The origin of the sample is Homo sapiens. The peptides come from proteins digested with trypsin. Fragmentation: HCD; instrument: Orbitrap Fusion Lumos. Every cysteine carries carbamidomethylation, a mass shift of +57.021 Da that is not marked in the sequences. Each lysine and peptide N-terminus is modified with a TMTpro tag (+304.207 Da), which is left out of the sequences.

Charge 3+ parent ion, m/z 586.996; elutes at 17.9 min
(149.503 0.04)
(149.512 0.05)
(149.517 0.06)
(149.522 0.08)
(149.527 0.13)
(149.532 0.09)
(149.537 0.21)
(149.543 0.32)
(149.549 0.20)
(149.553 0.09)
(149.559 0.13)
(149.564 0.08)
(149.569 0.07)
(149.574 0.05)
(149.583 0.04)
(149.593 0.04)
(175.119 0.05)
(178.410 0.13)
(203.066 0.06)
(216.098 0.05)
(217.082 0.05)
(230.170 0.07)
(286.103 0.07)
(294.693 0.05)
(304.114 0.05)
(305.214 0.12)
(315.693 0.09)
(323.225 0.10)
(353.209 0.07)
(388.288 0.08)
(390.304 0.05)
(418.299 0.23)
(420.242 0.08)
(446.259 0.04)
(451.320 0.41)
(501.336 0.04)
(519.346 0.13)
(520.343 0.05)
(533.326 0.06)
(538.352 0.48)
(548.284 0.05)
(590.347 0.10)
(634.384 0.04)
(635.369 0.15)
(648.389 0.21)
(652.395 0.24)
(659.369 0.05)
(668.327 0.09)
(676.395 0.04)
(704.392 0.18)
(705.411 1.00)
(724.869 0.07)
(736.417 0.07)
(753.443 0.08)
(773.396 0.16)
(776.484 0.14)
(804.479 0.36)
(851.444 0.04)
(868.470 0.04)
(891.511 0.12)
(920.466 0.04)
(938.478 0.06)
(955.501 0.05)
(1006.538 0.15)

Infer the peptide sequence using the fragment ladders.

Precursor m/z 586.996, charge 3+, neutral mass 1757.966 Da.

Here is the y series, read from the C-terminus and starting from water plus a proton (19.018):
y1 451.320: +432.302 = K(+304.21)
y2 538.352: +87.032 = S
y3 652.395: +114.043 = N
y4 753.443: +101.048 = T
y5 868.470: +115.027 = D
y6 955.501: +87.031 = S
Last y -> MH+ (whole peptide): 803.47 = unidentified residues

b series (read from the N-terminus; start 1.007, a proton):
b1 418.299: +417.292 = L/I with the terminal +304.21
b2 519.346: +101.047 = T
b3 648.389: +129.043 = E
b4 705.411: +57.022 = G
b5 804.479: +99.068 = V
b6 891.511: +87.032 = S
b7 1006.538: +115.027 = D

matched_peptide = ITEGVSDTNSK; calculated_mass = 1757.966 Da. The masses do not tell L from I, so that choice is not read from the ladders.

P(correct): 0.99
Annotated peaks:
y1 +K	451.320
y2 +S	538.352
y3 +N	652.395
y4 +T	753.443
y5 +D	868.470
y6 +S	955.501
b1 +I	418.299
b2 +T	519.346
b3 +E	648.389
b4 +G	705.411
b5 +V	804.479
b6 +S	891.511
b7 +D	1006.538
y2-H2O	520.343
y3-H2O	634.384
y3-NH3	635.369
y4-NH3	736.417
y5-NH3	851.444
y6-NH3	938.478
b2-H2O	501.336
a1	390.304
a5	776.484
internal SD	203.066
internal TN	216.098
internal DT	217.082
internal SDT-H2O	286.103
internal SDT	304.114
intact tag	305.214